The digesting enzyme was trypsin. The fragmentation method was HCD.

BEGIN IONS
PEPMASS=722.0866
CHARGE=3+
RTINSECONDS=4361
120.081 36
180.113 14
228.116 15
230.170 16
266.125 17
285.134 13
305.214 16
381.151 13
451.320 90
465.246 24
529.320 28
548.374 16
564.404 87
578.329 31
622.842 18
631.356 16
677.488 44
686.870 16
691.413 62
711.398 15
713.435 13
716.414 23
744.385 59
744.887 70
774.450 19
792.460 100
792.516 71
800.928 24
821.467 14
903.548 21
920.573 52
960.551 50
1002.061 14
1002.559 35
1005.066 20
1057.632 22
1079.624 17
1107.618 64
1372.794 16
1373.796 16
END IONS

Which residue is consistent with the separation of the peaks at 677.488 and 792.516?
Here the gap is 115.028, a match for aspartate (D) with its residue mass of 115.027.

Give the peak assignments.
451.320: y1, 564.404: y2, 677.488: y3, 792.516: y4, 920.573: y5, 1057.632: y6, 529.320: y6 2+, 1372.794: y9, 465.246: b1, 578.329: b2, 691.413: b3, 792.460: b4, 960.551: b6, 1107.618: b7, 622.842: b8 2+, 686.870: b9 2+, 744.385: b10 2+, 800.928: b11 2+, 903.548: y5-NH3, 774.450: b4-H2O, 1079.624: a7, 716.414: prec-NH3 3+, 266.125: int. HQ, 285.134: int. FH, 381.151: int. HQD, 120.081: imm. F, 305.214: cleaved tag, 744.887: b10 2+ isotope, 1373.796: y9 isotope

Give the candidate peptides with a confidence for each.
- (tmtpro)-C(cam)LLTPAFHQDILK(tmtpro) [99%]

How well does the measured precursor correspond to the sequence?
Compared with the calculated m/z (722.0863), the error amounts to +0.4 ppm.

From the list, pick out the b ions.
b1, b2, b3, b4, b6, b7, b8, b9, b10 and b11.